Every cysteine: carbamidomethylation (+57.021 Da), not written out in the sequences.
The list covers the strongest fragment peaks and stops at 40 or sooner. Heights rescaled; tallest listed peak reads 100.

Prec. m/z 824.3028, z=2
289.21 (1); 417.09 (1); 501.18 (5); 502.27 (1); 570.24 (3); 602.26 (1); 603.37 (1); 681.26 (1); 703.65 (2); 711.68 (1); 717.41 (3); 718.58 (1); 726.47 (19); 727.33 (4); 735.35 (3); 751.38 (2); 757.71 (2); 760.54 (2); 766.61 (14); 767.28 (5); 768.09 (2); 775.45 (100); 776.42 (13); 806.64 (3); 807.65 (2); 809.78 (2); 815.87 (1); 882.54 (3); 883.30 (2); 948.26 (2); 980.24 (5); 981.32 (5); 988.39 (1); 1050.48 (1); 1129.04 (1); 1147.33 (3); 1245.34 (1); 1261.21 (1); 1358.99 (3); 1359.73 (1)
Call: KCPDS(+79.97)PNS(+79.97)GQNQR, probability 0.99
Modified residues: phosphorylation on S5 and phosphorylation on S8 | Molecular formula: C57H96N22O29P2S | Monoisotopic mass: 1646.5910 Da | Precursor mass error: +0.1 ppm
Fragment annotation:
289.21 (1) unknown; 417.09 (1) unknown; 501.18 (5) b4; 502.27 (1) b4+i; 570.24 (3) b5-98; 602.26 (1) y5; 603.37 (1) unknown; 681.26 (1) unknown; 703.65 (2) unknown; 711.68 (1) unknown; 717.41 (3) unknown; 718.58 (1) unknown; 726.47 (19) unknown; 727.33 (4) unknown; 735.35 (3) unknown; 751.38 (2) unknown; 757.71 (2) unknown; 760.54 (2) unknown; 766.61 (14) unknown; 767.28 (5) unknown; 768.09 (2) unknown; 775.45 (100) prec-98^2; 776.42 (13) unknown; 806.64 (3) unknown; 807.65 (2) unknown; 809.78 (2) unknown; 815.87 (1) unknown; 882.54 (3) y8-98; 883.30 (2) unknown; 948.26 (2) b8-98; 980.24 (5) y8; 981.32 (5) unknown; 988.39 (1) unknown; 1050.48 (1) unknown; 1129.04 (1) unknown; 1147.33 (3) y9; 1245.34 (1) unknown; 1261.21 (1) unknown; 1358.99 (3) unknown; 1359.73 (1) unknown

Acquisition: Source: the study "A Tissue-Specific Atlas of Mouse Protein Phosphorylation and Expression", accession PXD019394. The sample was sourced from Mus musculus. Protein digestion was performed with trypsin. The measurements used LTQ Orbitrap as the mass spectrometer and CID for fragmentation. The fragment scans are low resolution (about ±0.5 m/z).